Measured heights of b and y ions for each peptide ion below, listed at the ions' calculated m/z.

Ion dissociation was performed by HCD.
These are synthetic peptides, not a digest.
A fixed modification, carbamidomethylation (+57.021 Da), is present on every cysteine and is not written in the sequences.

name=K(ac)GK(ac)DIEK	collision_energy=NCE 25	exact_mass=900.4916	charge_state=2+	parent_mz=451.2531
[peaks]
1. 147.113,64 y1
2. 228.134,18 b2
3. 276.155,26 y2
4. 366.200,6 y6++
5. 389.239,31 y3
6. 398.240,27 b3
7. 504.266,29 y4
8. 513.267,44 b4
9. 626.351,19 b5
10. 674.372,37 y5
11. 731.393,100 y6
12. 755.393,18 b6

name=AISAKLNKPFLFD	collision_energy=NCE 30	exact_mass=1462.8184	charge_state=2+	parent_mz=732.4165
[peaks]
1. 185.128,100 b2
2. 272.160,39 b3
3. 281.113,62 y2
4. 343.198,20 b4
5. 394.197,14 y3
6. 471.293,22 b5
7. 561.321,31 y9++
8. 584.377,34 b6
9. 592.364,9 b11++
10. 596.840,15 y10++
11. 638.318,60 y5
12. 640.356,74 y11++
13. 696.898,8 y12++
14. 698.420,25 b7
15. 766.413,29 y6
16. 826.515,25 b8
17. 880.456,34 y7
18. 993.540,54 y8
19. 1070.636,17 b10
20. 1121.635,27 y9
21. 1183.720,11 b11
22. 1192.672,9 y10
23. 1279.704,29 y11

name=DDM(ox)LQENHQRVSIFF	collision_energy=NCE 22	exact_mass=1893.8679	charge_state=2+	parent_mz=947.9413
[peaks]
1. 313.155,7 y2
2. 378.097,10 b3
3. 491.181,4 b4
4. 642.275,7 b10++
5. 691.810,24 b11++
6. 735.326,36 b12++
7. 759.397,10 y12++
8. 768.440,8 y6
9. 791.868,88 b13++
10. 832.914,30 y13++
11. 865.402,100 b14++
12. 890.428,18 y14++
13. 896.499,14 y7
14. 999.384,9 b8
15. 1033.558,5 y8
16. 1127.442,4 b9
17. 1147.601,6 y9

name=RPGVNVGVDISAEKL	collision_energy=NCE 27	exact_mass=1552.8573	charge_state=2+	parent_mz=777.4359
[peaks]
1. 254.161,5 b2
2. 260.197,50 y2
3. 389.239,12 y3
4. 410.251,3 b4
5. 447.743,13 b9++
6. 460.277,9 y4
7. 504.285,7 b10++
8. 524.294,3 b5
9. 547.309,13 y5
10. 547.801,13 b11++
11. 583.320,3 b12++
12. 623.362,7 b6
13. 647.841,7 b13++
14. 660.393,20 y6
15. 680.384,3 b7
16. 711.889,12 b14++
17. 775.420,5 y7
18. 779.452,15 b8
19. 894.479,57 b9
20. 931.509,2 y9
21. 1007.563,25 b10
22. 1094.595,19 b11
23. 1165.632,37 b12
24. 1294.675,100 b13
25. 1300.711,3 y13
26. 1397.763,3 y14

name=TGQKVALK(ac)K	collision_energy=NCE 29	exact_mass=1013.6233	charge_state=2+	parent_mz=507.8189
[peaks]
1. 147.113,65 y1
2. 159.076,23 b2
3. 287.135,39 b3
4. 317.218,60 y2
5. 364.755,14 y6++
6. 415.230,20 b4
7. 428.784,20 y7++
8. 430.302,28 y3
9. 434.766,8 b8++
10. 457.295,53 y8++
11. 501.340,86 y4
12. 514.298,40 b5
13. 585.336,23 b6
14. 600.408,100 y5
15. 698.420,42 b7
16. 728.503,82 y6
17. 856.561,10 y7
18. 868.525,41 b8
19. 913.583,4 y8

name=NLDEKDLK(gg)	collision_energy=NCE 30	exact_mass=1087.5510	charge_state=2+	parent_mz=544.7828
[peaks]
1. 228.134,29 b2
2. 261.156,39 y1
3. 374.240,16 y2
4. 487.761,24 y7++
5. 489.267,10 y3
6. 617.362,12 y4
7. 715.326,16 b6
8. 746.404,18 y5
9. 828.410,11 b7
10. 861.431,100 y6
11. 974.515,7 y7

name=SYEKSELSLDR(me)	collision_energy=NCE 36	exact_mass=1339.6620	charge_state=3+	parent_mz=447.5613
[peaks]
1. 189.135,64 y1
2. 209.126,1 y3++
3. 251.103,16 b2
4. 304.162,36 y2
5. 380.145,5 b3
6. 417.246,40 y3
7. 481.269,6 y8++
8. 504.278,100 y4
9. 508.240,4 b4
10. 545.791,1 y9++
11. 595.272,6 b5
12. 617.362,27 y5
13. 724.315,9 b6
14. 746.404,14 y6
15. 833.436,51 y7
16. 961.531,3 y8

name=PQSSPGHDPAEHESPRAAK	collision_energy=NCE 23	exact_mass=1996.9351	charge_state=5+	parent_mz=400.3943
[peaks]
1. 147.113,2 y1
2. 226.119,15 b2
3. 299.163,18 y8+++
4. 313.151,2 b3
5. 315.190,7 y6++
6. 346.162,9 b7++
7. 379.711,13 y7++
8. 398.207,100 y11+++
9. 400.183,17 b4
10. 403.675,40 b8++
11. 414.183,5 b12+++
12. 436.549,19 y12+++
13. 448.241,25 y8++
14. 452.201,4 b9++
15. 457.197,5 b13+++
16. 482.236,25 y13+++
17. 486.208,3 b14+++
18. 487.720,11 b10++
19. 501.243,14 y14+++
20. 512.762,9 y9++
21. 533.594,32 y15+++
22. 542.341,5 y5
23. 548.281,11 y10++
24. 552.241,9 b11++
25. 554.257,5 b6
26. 562.605,4 y16+++
27. 591.615,3 y17+++
28. 596.807,22 y11++
29. 629.373,7 y6
30. 654.321,6 y12++
31. 722.850,2 y13++
32. 751.361,1 y14++
33. 758.416,5 y7

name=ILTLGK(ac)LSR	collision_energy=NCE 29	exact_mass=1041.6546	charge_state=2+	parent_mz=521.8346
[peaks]
1. 227.175,29 b2
2. 262.151,5 y2
3. 328.223,14 b3
4. 358.227,5 y6++
5. 408.751,15 y7++
6. 602.362,58 y5
7. 715.446,27 y6
8. 816.494,100 y7
9. 929.578,12 y8

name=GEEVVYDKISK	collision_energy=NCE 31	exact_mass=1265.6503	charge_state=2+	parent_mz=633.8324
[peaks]
1. 147.113,9 y1
2. 187.071,85 b2
3. 234.145,23 y2
4. 316.114,97 b3
5. 347.229,9 y3
6. 377.211,2 y6++
7. 415.182,52 b4
8. 426.745,6 y7++
9. 475.324,17 y4
10. 476.279,10 y8++
11. 514.251,12 b5
12. 540.800,23 y9++
13. 590.351,20 y5
14. 605.322,7 y10++
15. 677.314,2 b6
16. 753.414,85 y6
17. 792.341,2 b7
18. 852.483,100 y7
19. 920.436,2 b8
20. 951.551,36 y8
21. 1033.520,8 b9
22. 1080.594,20 y9
23. 1120.552,4 b10

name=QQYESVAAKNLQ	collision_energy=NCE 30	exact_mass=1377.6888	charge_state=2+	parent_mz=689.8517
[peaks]
1. 147.076,100 y1
2. 257.124,37 b2
3. 260.160,19 y2
4. 374.203,8 y3
5. 502.298,28 y4
6. 573.336,31 y5
7. 616.817,82 b11++
8. 625.822,19 y11++
9. 644.373,53 y6
10. 743.441,19 y7
11. 830.473,30 y8
12. 877.405,5 b8
13. 959.516,22 y9
14. 1122.579,28 y10
15. 1232.627,14 b11

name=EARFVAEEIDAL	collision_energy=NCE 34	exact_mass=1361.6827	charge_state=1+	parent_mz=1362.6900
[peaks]
1. 201.087,4 b2
2. 357.188,14 b3
3. 504.257,5 b4
4. 603.325,6 b5
5. 674.362,6 b6
6. 803.405,21 b7
7. 932.447,17 b8
8. 1045.531,4 b9
9. 1160.558,100 b10
10. 1231.595,10 b11
11. 1233.647,20 y11

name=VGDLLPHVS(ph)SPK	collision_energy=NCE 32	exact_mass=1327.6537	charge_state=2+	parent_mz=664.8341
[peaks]
1. 147.113,16 y1
2. 157.097,16 b2
3. 244.166,22 y2
4. 272.124,100 b3
5. 331.198,7 y3
6. 385.208,73 b4
7. 416.192,12 y7++
8. 498.292,27 b5
9. 732.404,9 b7
10. 831.376,81 y7